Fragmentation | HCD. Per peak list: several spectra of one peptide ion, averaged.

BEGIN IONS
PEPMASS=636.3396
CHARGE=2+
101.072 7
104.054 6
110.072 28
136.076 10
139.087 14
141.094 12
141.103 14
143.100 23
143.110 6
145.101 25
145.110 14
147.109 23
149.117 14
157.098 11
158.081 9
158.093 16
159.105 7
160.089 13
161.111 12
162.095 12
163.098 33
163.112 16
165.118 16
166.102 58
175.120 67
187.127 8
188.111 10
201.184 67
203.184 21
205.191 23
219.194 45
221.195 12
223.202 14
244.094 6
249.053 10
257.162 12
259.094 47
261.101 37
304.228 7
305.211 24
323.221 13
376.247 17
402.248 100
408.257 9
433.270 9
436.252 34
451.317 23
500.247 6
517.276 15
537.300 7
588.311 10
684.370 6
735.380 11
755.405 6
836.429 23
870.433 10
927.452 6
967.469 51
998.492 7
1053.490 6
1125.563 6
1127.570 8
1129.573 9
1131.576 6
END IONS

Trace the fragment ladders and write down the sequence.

The neutral mass of the precursor (m/z 636.3396, 2+) is 1270.665 Da.

y ions read from the C-terminal end; the starting point is water plus a proton (19.018):
y1 175.120: +156.102 = R
y 402.248: +227.128 = a gap that fits A + R, or L/I + N, or Q + V (order open)
y 517.276: +115.028 = a mass that would fit D
y 588.311: +71.035 = A
y 735.380: +147.069 = F
y 836.429: +101.049 = T
What remains between the final y ion and the whole peptide (MH+)? 435.24 = M with the terminal +304.21

b series, reading in from the N-terminus, initial value a proton (1.007):
b1 436.252: +435.245 = M with the terminal +304.21
b2 537.300: +101.048 = T
b3 684.370: +147.070 = F
b4 755.405: +71.035 = A
b5 870.433: +115.028 = a mass that would fit D
b6 927.452: +57.019 = G
b7 998.492: +71.040 = A
The gap from the last b ion to the whole peptide (MH+, less water) is 255.17, which corresponds to a gap that fits R + V (order open)

The complement of y 175.120 lies 99.07 from b 998.492: V

That gives [+304.2054]-MTFA[115.028 Da]GAVR; these steps do not settle the rest.

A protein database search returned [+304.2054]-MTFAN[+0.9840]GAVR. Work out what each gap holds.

115.028 = N[+0.9840] (calculated 115.027)
Total: 1270.665 Da calculated, 1270.665 Da from the precursor.

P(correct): 0.99
Assigned peaks:
M immonium	104.05
y1-NH3	158.09
y1	175.12
int. AN[+0.9840]G	244.09
y2-NH3	257.16
whole tag	305.21
y4	402.25
a1	408.26
b1	436.25
y5-NH3	500.25
y5	517.28
b2	537.30
y6	588.31
b3	684.37
y7	735.38
b4	755.41
y8	836.43
b5	870.43
b6	927.45
b7	998.49